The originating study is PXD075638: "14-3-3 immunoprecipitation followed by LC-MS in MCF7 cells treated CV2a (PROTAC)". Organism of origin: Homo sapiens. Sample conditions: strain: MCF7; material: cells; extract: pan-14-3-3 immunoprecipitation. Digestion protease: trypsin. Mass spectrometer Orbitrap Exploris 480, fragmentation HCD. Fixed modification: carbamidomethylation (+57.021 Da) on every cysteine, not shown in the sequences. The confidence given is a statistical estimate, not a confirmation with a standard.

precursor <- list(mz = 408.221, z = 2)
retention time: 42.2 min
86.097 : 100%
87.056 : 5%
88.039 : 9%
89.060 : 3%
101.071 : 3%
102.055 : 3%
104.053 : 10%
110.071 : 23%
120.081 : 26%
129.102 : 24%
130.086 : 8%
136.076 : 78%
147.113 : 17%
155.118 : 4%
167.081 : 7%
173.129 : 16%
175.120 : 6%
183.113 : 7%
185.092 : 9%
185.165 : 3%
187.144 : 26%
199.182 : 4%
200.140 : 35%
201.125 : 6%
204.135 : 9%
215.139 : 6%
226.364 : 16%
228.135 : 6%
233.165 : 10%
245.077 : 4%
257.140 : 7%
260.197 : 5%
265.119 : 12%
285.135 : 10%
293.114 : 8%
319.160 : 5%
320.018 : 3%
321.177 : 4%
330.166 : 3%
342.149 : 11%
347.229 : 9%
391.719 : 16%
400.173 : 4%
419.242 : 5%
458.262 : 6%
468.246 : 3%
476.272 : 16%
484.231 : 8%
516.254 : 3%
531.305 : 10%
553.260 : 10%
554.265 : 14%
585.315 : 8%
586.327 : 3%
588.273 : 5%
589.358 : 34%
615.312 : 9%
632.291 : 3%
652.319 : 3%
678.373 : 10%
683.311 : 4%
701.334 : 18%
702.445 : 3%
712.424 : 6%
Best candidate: SLFFSSK - 0.90
Mods: none; Share of listed intensity explained: 29%; Cleavages seen: 4 of 6; Species: Homo sapiens; Observed mass: 814.427 Da
Peak annotations: L/I immonium = 86.10 | F immonium = 120.08 | y1-H2O = 129.10 | y1 = 147.11 | a2 = 173.13 | y5 = 615.31 | y1-NH3 = 130.09 | b2-H2O = 183.11 | b2 = 201.13 | y3 = 321.18 | y4 = 468.25